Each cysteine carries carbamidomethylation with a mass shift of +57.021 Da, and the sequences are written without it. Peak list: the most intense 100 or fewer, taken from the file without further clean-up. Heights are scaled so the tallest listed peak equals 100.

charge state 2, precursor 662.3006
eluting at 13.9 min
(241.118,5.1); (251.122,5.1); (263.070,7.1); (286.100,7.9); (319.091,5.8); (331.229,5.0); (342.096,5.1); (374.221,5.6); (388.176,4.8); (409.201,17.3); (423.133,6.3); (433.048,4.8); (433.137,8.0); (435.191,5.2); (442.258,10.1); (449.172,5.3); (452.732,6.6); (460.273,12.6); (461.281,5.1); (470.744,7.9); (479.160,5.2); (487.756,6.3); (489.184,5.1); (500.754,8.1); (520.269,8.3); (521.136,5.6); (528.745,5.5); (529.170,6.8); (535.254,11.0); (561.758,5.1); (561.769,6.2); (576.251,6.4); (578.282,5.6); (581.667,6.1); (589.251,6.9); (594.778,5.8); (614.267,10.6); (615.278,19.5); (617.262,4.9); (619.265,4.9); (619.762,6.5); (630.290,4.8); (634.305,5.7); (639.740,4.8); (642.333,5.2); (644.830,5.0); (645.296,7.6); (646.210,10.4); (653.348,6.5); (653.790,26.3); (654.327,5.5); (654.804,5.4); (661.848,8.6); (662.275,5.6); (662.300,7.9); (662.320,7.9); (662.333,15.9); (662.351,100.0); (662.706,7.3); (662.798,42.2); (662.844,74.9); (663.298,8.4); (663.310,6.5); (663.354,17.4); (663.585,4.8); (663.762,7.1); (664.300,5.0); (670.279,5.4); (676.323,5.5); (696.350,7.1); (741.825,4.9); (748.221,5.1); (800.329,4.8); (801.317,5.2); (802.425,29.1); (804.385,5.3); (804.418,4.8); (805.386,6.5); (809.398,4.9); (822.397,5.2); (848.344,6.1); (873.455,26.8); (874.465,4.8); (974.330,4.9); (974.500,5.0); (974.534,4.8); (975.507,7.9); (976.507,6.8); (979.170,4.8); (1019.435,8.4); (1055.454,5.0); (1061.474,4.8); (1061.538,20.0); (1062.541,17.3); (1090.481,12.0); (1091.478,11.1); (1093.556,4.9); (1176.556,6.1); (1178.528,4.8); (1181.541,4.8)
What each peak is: 802.425 y7, 873.455 y8, 653.790 precursor-NH3^2, 1061.538 y10, 1062.541 y10 isotope, 460.273 y4, 442.258 y4-H2O, 433.137 b4-H2O, 662.300 precursor^2, 286.100 b3-CH4SO, 263.070 b2, 487.756 y9^2, 1176.556 y11, 461.281 y4 isotope, 331.229 y3, 974.500 y9, 800.329 b8-CH4SO, 874.465 y8 isotope
Candidates, best first:
1. M[Oxidation]DSTANEVEAIK [0.99]
Modifications: oxidation on M1; Formula: C53H90N14O23S; Calculated mass: 1322.6024 Da; Mass error: -11.9 ppm; Cleavages seen: 7 of 11; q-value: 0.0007; Measured neutral mass: 1322.587 Da

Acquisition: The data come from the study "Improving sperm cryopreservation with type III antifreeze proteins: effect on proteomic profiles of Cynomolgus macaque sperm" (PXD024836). Sample details: organism: Macaca fascicularis; material: sperm. Proteins were subjected to digestion with trypsin. Measurements were performed with timsTOF Pro as the instrument.